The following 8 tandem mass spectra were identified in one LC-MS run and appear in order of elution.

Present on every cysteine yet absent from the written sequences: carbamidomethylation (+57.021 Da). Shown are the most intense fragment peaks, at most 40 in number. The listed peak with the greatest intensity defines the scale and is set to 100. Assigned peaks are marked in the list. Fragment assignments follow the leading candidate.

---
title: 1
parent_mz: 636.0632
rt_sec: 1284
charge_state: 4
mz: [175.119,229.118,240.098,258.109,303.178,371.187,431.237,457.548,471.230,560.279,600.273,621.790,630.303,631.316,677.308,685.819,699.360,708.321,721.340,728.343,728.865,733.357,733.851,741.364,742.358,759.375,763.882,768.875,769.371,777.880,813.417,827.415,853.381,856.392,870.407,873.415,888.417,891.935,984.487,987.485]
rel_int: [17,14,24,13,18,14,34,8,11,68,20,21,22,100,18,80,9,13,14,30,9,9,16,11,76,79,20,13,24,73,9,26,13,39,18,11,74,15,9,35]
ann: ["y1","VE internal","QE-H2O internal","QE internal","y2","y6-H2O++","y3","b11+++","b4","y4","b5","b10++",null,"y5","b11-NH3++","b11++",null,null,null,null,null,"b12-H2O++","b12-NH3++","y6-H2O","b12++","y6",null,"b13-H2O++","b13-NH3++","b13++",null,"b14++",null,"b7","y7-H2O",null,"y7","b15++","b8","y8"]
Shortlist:
1. GRQEEQQKEEQLAVEQAEQQR | 99%
Bond coverage: 15 of 20; Species: Photorhabdus laumondii; Measured neutral mass: 2540.224 Da; Order not fixed by the main ion series: G1-E4

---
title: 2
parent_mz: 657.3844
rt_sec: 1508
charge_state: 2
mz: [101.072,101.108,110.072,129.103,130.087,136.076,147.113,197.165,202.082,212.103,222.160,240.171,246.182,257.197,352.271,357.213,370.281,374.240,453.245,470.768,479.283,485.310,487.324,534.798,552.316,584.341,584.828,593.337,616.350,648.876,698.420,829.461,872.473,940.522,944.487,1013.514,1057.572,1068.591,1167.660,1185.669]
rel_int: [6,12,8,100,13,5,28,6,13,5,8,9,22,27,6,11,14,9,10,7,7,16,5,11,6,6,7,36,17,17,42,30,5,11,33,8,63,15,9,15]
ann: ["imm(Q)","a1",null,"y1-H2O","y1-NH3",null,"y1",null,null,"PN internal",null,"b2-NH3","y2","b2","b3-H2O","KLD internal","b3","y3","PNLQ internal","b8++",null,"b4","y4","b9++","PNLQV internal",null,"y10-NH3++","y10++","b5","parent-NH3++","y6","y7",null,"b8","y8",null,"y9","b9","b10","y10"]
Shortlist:
1. KKLDMPNLQVK | 99%
Bond coverage: 9 of 10; Species: Photorhabdus laumondii; Measured neutral mass: 1312.754 Da; Order not fixed by the main ion series: P6-N7

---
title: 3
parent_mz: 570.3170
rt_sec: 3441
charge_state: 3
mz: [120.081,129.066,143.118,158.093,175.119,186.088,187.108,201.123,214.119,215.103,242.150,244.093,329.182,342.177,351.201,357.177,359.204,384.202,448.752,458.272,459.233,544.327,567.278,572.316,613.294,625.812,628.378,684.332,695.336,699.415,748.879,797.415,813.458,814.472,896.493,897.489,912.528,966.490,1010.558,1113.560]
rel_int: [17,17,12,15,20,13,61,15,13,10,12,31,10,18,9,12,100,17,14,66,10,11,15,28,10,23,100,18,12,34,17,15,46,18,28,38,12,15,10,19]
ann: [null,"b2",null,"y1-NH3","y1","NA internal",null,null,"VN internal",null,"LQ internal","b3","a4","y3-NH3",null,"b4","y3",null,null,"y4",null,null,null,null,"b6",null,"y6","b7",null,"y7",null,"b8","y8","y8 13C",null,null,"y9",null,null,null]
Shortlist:
1. GADLQQALVNAGLVPSR | 99%
Bond coverage: 12 of 16; Species: Photorhabdus laumondii; Measured neutral mass: 1707.929 Da; Order not fixed by the main ion series: G1-A2, G12-L13, P15-S16
Probably co-isolated: DVFVHFSAIQSEGFK [z=3] - b2 215.10, y3 351.20, y5 567.28, y6 695.34, y9 966.49, y10 1113.56

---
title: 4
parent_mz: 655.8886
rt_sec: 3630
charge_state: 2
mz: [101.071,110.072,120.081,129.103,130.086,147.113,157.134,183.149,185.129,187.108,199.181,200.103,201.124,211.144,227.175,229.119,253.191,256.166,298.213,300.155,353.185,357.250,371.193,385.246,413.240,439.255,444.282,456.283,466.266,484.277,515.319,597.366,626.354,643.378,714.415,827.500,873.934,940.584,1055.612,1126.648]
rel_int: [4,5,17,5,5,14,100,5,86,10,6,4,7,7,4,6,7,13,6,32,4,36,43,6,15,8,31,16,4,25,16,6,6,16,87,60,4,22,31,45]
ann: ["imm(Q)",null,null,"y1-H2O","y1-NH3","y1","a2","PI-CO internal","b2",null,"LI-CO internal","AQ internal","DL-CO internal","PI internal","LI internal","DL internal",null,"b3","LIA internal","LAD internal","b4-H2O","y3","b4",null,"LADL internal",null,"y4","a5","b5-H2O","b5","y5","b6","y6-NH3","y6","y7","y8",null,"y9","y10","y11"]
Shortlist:
1. ALADLIAQASPIK | 99%
Bond coverage: 10 of 12; Species: Photorhabdus laumondii; Measured neutral mass: 1309.763 Da; Order not fixed by the main ion series: A1-L2, P11-I12

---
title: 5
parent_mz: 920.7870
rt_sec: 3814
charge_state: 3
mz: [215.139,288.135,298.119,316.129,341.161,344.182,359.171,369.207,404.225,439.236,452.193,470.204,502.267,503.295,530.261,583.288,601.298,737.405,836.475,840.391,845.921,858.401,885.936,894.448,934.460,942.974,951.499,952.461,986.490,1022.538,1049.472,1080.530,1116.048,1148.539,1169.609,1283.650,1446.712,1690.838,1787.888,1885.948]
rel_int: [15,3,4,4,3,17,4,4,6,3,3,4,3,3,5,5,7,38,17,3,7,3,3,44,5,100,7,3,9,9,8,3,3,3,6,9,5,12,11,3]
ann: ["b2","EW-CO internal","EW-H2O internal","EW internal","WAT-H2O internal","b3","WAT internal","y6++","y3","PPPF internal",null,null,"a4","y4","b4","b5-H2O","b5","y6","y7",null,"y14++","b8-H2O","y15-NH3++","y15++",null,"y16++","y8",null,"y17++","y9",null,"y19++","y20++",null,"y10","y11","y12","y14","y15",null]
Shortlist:
1. TLEWATSSPPPFYNFADVPHVQTR | 99%
Bond coverage: 17 of 23; Species: Photorhabdus laumondii; Measured neutral mass: 2759.339 Da; Order not fixed by the main ion series: T1-L2, T6-S7, P11-F12, P19-H20, Q22-R24

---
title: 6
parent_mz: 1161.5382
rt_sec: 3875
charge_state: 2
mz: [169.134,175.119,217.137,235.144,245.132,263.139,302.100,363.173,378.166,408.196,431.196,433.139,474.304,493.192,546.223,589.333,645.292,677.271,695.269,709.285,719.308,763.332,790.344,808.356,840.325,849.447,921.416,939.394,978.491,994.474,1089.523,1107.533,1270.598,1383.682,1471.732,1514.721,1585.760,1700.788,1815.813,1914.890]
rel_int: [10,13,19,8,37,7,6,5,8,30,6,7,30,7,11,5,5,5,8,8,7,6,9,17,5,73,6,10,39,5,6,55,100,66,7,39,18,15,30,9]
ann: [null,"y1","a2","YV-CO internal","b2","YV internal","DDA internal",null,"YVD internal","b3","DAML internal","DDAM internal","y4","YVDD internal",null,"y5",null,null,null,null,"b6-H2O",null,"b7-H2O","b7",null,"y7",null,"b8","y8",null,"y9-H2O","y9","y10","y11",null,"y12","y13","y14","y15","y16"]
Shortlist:
1. LMYVDDAMLYEEPYDTVVR | 99%
Bond coverage: 14 of 18; Species: Photorhabdus laumondii; Measured neutral mass: 2321.062 Da; Order not fixed by the main ion series: L1-M2, P13-Y14, T16-V18

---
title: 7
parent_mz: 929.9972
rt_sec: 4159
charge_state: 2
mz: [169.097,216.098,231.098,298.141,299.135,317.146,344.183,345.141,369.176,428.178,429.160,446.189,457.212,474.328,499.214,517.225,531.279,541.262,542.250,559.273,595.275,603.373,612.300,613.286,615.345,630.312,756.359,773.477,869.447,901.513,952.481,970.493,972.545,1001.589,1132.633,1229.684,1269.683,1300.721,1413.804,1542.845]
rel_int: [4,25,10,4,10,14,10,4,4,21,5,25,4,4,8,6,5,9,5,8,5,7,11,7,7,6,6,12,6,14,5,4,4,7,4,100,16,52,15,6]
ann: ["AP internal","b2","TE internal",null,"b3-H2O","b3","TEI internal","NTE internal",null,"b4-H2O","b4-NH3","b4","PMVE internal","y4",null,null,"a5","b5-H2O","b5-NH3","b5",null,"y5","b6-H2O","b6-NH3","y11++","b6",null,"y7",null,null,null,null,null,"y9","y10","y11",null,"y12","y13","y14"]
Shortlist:
1. TNTEIAPMVEGIELTLK | 99%
Bond coverage: 10 of 16; Species: Photorhabdus laumondii; Measured neutral mass: 1857.980 Da; Order not fixed by the main ion series: T1-N2, V9-E10, G11-I12, L14-K17

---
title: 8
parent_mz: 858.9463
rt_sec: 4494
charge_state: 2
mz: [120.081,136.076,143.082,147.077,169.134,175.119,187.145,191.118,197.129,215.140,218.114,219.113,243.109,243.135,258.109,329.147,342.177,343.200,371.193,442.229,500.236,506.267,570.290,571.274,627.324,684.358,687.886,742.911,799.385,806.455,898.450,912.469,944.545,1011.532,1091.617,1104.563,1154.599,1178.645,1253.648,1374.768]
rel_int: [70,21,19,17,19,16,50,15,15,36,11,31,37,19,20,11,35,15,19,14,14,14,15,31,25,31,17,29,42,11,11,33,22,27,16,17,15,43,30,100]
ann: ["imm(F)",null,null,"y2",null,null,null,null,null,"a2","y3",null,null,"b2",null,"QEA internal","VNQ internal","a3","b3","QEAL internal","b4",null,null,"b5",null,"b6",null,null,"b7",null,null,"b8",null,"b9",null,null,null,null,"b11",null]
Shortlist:
1. IEQEALDIVNQVFAAG | 99%
Bond coverage: 11 of 15; Species: Photorhabdus laumondii; Measured neutral mass: 1715.878 Da; Order not fixed by the main ion series: I1-E2, N10-Q11, V12-F13, A15-G16
Probably co-isolated: TLQPVSFSDIDLLLR [z=2] - y1 175.12, y8 944.55, y9 1091.62, y10 1178.65, y12 1374.77

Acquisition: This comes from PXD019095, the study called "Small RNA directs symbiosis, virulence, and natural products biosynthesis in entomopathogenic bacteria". Derived from Photorhabdus laumondii. Proteins were digested with trypsin. MS used: Q Exactive.